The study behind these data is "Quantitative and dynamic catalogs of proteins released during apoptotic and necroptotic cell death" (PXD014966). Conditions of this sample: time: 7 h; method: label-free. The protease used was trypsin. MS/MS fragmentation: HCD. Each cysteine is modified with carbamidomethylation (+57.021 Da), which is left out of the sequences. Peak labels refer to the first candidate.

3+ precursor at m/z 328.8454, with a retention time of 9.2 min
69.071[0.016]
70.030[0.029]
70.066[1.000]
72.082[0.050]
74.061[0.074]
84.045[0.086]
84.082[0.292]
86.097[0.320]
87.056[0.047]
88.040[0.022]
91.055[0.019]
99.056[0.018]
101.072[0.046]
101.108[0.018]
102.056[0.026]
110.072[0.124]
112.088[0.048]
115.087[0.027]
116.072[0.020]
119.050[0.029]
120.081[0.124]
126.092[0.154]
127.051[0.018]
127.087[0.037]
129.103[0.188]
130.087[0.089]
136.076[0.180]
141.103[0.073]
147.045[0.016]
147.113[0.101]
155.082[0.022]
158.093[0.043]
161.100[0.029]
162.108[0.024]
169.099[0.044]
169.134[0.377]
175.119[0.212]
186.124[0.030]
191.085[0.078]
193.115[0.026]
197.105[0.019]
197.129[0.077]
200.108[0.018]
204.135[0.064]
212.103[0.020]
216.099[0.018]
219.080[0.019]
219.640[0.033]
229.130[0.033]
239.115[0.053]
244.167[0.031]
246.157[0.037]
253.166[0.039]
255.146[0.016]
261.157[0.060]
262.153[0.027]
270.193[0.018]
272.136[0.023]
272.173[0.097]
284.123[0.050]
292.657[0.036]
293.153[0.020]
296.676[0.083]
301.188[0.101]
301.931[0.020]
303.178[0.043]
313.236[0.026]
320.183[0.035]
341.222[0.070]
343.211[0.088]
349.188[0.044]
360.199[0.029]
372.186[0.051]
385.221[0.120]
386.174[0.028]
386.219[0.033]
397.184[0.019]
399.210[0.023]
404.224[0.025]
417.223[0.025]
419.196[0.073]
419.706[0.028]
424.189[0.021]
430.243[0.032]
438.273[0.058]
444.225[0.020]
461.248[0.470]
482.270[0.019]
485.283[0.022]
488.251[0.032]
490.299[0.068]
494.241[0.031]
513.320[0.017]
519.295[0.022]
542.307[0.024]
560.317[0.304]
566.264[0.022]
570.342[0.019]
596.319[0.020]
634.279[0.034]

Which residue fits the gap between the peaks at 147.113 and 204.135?
Gap 57.022: glycine (G), residue mass 57.021.

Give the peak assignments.
y1 at 147.113, y1 2+ at 74.061, y2 at 204.135, y3 at 261.157, b2 at 270.193, b3 at 385.221, b3 2+ at 193.115, b4 at 482.270, b5 at 596.319, b8 2+ at 419.706, y1-H2O at 129.103, y1-NH3 at 130.087, y2-H2O at 186.124, y4-NH3 at 372.186, b2-NH3 at 253.166, b2-NH3 2+ at 127.087, internal-PNQG at 397.184, imm P at 70.066, imm Q-NH3 at 84.045, imm K-NH3 at 84.082, imm L/I at 86.097, imm N at 87.056, imm D at 88.040, imm Q at 101.072, imm K at 101.108, imm R-NH3 at 112.088

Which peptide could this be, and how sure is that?
IRDPNQGGK
Conf.: confident

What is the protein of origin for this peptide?
Eukaryotic translation initiation factor 4 gamma 3 (EIF4G3, O43432), residues 144 to 152; number of other genes with the same peptide: 1.

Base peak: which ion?
m/z 70.066 is imm P: the immonium ion of proline.

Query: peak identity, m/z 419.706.
The peak at m/z 419.706 is the ion b8 2+, which here means the first 8 residues (IRDPNQGG), charge 2+.

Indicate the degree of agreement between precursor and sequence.
Referenced to the computed m/z of 328.8456, the error is -0.5 ppm.